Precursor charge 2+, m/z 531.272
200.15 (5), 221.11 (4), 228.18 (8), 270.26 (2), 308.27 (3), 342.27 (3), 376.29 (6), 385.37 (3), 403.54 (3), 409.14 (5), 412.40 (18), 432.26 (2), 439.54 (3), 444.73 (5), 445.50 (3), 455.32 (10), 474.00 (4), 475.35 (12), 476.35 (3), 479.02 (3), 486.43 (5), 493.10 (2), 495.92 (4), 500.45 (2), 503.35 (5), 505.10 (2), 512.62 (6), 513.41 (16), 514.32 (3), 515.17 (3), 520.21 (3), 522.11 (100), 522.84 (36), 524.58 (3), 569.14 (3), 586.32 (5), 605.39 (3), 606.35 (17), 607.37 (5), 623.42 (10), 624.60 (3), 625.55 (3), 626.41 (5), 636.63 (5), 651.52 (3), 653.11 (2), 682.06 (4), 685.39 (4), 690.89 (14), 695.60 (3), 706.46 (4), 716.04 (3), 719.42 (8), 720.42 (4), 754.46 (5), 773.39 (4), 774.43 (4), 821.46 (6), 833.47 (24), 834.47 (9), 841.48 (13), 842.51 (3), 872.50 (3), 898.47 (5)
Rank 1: YGSMTIYVK, secure
Modifications: none
Chemical formula: C49H76N10O14S
Explained intensity: 41%
Backbone bonds with an ion: 4 of 8
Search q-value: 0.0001
Order taken from the database: T5-K9
Fragment ions: 221.11 is b2 | 228.18 is y2-18 | 308.27 is b3 | 412.40 is y7-18^2 | 522.11 is p-18^2 | 605.39 is y5-18 | 606.35 is y5-17 | 607.37 is y5-17 iso1 | 623.42 is y5 | 624.60 is y5 iso1 | 754.46 is y6 | 841.48 is y7 | 842.51 is y7 iso1 | 898.47 is y8

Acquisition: The sample was obtained from Magallana gigas. Sample conditions: material: gill mitochondria; extract: phosphoprotein-enriched mitochondrial proteins. Proteins were subjected to digestion with trypsin. Fragment masses are of low resolution, good to about 0.5 m/z.